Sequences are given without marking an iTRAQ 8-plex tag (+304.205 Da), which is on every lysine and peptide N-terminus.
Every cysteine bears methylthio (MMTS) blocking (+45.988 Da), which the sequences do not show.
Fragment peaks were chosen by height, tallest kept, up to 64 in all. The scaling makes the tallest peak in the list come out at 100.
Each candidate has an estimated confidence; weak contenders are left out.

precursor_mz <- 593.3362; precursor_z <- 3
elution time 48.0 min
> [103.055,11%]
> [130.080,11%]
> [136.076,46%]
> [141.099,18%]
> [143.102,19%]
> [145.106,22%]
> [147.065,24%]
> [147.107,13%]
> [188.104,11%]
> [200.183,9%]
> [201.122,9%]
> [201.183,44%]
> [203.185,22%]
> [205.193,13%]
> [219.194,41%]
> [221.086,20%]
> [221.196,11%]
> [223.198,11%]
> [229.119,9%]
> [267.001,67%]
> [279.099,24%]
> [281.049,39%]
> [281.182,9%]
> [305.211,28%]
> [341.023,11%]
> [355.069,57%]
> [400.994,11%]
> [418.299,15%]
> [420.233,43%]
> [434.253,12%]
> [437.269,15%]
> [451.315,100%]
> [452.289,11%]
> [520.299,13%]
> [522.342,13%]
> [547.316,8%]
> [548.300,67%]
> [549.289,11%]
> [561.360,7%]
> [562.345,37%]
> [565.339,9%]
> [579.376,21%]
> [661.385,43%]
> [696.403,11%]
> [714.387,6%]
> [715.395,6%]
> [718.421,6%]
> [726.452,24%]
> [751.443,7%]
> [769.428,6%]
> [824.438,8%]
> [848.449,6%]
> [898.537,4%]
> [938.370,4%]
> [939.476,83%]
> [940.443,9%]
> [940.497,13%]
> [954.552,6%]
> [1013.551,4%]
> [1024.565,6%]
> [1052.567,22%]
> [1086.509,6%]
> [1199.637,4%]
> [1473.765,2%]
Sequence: DQIYDIFQK, probability 99%
Molecular formula: C68[13C]14H128N18[15N]2O23; Error: -0.2 ppm; Matched intensity: 46%; Bonds covered: 8 of 8; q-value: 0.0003; Source protein: Eukaryotic initiation factor 4A-I (EIF4A1, P60842); Taxon: Homo sapiens; Order not shown by the fragments: none
Ion assignments: 136.076 Y immonium; 201.122 internal DI-CO; 229.119 internal DI; 279.099 internal YD; 305.211 whole tag; 420.233 b(1); 451.315 y(1); 520.299 a(2); 548.300 b(2); 562.345 y(2)-NH3; 579.376 y(2); 661.385 b(3); 726.452 y(3); 824.438 b(4); 939.476 b(5); 954.552 y(5); 1024.565 a(6); 1052.567 b(6); 1199.637 b(7)

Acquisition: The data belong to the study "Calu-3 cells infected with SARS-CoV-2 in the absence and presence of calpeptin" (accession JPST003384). The origin of the sample is Homo sapiens. Cell lysate proteins digested and fractionated (apparently cation exchange, CEX fractions); 85 min LC gradient on a TripleTOF 5600. Experimental condition: strain: Calu-3; material: cells. Enzymatic digestion was performed using trypsin. Acquired on TripleTOF 5600.